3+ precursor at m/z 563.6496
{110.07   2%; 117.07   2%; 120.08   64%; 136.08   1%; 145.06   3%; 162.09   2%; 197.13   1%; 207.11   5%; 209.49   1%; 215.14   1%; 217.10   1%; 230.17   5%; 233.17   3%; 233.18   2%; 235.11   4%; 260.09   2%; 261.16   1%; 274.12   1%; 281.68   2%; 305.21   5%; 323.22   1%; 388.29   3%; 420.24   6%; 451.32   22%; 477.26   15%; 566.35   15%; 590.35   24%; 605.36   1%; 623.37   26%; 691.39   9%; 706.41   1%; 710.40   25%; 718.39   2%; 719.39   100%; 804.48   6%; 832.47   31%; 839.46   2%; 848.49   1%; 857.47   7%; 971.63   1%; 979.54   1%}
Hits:
#1 (tmtpro)-DGIEIFSGDK(tmtpro) (0.99)
Modified residues: a TMTpro tag on the N-terminus and a TMTpro tag on K10
Formula: C63[13C]14H123N13[15N]4O24
Mass error: -0.5 ppm
Matched intensity: 93%
Bond coverage: 9 of 9
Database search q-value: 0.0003
Protein: Titin (TTN, A0A9F5I8Y1)
Location: 2189-2198
Organism: Python bivittatus
Stretches of unproven order: none
Peak assignments:
{110.07   2% [?]; 117.07   2% [internal-SG-28]; 120.08   64% [F immonium]; 136.08   1% [?]; 145.06   3% [internal-SG]; 162.09   2% [?]; 197.13   1% [?]; 207.11   5% [internal-FS-28]; 209.49   1% [?]; 215.14   1% [?]; 217.10   1% [internal-FS-18]; 230.17   5% [?]; 233.17   3% [internal-IF-28]; 233.18   2% [?]; 235.11   4% [internal-FS]; 260.09   2% [internal-SGD]; 261.16   1% [internal-IF]; 274.12   1% [?]; 281.68   2% [?]; 305.21   5% [intact tag]; 323.22   1% [?]; 388.29   3% [?]; 420.24   6% [b_1]; 451.32   22% [y_1]; 477.26   15% [b_2]; 566.35   15% [y_2]; 590.35   24% [b_3]; 605.36   1% [y_3-18]; 623.37   26% [y_3]; 691.39   9% [a_4]; 706.41   1% [?]; 710.40   25% [y_4]; 718.39   2% [?]; 719.39   100% [b_4]; 804.48   6% [a_5]; 832.47   31% [b_5]; 839.46   2% [y_5-18]; 848.49   1% [?]; 857.47   7% [y_5]; 971.63   1% [?]; 979.54   1% [b_6]}

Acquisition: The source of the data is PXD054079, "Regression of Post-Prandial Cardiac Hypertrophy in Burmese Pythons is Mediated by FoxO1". Sample source (organism): Python bivittatus. Enzymatic digestion was performed using trypsin. Acquired on Q Exactive HF-X. These are deconvoluted peaks, so an ion of higher charge, the precursor included, can appear at its 1+ m/z.